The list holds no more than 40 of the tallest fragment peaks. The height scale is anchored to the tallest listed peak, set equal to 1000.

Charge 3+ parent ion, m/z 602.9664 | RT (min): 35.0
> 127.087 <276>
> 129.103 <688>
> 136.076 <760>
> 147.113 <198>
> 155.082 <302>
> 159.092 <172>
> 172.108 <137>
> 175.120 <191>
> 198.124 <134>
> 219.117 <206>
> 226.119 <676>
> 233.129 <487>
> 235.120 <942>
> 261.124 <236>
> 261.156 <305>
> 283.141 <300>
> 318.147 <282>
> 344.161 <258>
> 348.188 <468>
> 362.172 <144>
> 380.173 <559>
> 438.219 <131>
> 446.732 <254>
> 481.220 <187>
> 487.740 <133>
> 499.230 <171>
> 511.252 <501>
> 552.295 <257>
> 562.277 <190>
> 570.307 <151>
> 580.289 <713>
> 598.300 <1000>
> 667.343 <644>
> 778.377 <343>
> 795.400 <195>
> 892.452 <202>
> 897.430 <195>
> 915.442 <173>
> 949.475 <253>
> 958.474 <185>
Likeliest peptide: HPYTVPYGPQGVYSNK
Match probability: 99%
Elemental formula: C84H119N21O24
Theoretical neutral mass: 1805.8737 Da
Precursor error: +2.0 ppm
Share of listed intensity explained: 89%
Measured neutral mass: 1805.877 Da
Explained peaks:
m/z 598.30: b5
m/z 235.12: b2
m/z 136.08: imm Y
m/z 580.29: b5-H2O
m/z 129.10: y1-H2O
m/z 226.12: internal PQ
m/z 667.34: y6
m/z 380.17: b3-H2O
m/z 511.25: y4
m/z 233.13: internal PY-CO
m/z 348.19: y3
m/z 778.38: y7-NH3
m/z 261.16: y2
m/z 155.08: internal GP
m/z 283.14: internal GPQ
m/z 318.15: internal PYG
m/z 127.09: internal GP-CO
m/z 344.16: internal PYT-H2O
m/z 446.73: y8²⁺
m/z 949.48: y9
m/z 261.12: internal PY
m/z 892.45: y8
m/z 147.11: y1
m/z 897.43: b8-H2O
m/z 795.40: y7
m/z 481.22: b4-H2O
m/z 915.44: b8
m/z 499.23: b4
m/z 570.31: a5
m/z 362.17: internal PYT
m/z 198.12: internal PQ-CO
m/z 438.22: y8-NH3²⁺

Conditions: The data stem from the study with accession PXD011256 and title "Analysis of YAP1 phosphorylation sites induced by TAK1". Origin (species): Homo sapiens. Conditions of this sample: strain: HEK293T; material: cells; genotype: Flag-YAP with HA-TAK1 overexpression; extract: anti-Flag immunoprecipitate (YAP). The peptides result from digestion with trypsin. MS2 spectra: HCD, acquired on LTQ Orbitrap Elite.